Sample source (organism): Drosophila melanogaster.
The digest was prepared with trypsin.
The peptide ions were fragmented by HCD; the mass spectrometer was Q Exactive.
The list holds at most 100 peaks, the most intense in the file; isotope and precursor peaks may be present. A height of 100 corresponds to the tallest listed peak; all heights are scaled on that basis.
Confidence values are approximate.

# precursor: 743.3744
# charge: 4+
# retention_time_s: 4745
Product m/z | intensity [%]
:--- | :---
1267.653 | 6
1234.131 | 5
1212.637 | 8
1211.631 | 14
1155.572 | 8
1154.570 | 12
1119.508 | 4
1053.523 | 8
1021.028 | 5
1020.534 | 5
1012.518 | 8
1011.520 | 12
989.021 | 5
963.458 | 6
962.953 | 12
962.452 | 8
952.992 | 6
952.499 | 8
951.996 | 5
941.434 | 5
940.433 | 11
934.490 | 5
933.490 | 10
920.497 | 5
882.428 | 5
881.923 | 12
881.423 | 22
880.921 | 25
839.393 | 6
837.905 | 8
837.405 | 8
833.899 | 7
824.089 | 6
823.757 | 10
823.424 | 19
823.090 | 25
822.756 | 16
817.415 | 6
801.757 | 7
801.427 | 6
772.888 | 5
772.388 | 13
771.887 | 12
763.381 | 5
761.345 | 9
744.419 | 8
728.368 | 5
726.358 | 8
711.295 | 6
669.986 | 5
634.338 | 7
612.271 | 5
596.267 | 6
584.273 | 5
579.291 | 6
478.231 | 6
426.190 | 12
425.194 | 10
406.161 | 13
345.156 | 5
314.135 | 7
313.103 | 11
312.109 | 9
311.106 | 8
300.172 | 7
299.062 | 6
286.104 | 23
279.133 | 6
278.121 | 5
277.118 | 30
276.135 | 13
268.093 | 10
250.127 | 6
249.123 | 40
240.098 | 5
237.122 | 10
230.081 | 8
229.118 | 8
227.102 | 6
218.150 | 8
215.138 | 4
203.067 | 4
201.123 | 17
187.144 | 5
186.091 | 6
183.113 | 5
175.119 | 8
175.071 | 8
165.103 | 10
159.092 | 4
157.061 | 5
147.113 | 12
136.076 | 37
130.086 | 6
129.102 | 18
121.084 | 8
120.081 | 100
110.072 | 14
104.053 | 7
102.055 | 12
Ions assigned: y1 +K = 147.113, y2 +A = 218.150, y4 +EM = 478.231, y7 +PAD = 761.345, y17(2+) = 951.996, y22(3+) = 822.756, b2 +FE = 277.118, b3 +E = 406.161, y1-18 = 129.102, y1-17 = 130.086, y2-17 = 201.123, y18-18(2+) = 1011.520, b5-18 = 584.273, a2 = 249.123, internal-PES = 314.135, imm. E = 102.055, imm. M = 104.053, imm. H = 110.072, imm. F = 120.081, imm. F isotope = 121.084, a2 isotope = 250.127, b2 isotope = 278.121, y22(3+) isotope = 823.090, y22(3+) 2nd isotope = 823.424, y22(3+) 3rd isotope = 823.757, y17(2+) isotope = 952.499
Candidate sequences:
* FEEVPESLHTIIRPGM[+15.9949]FPLPADEMAK, 0.90
PTMs: oxidation on M16
Molecular formula: C134H208N32O40S2
Precursor error: +0.6 ppm
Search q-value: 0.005
Taxon: Drosophila melanogaster
Order taken from the database: F1-E2, P5-H9, T10-L19, P20-D22, E23-M24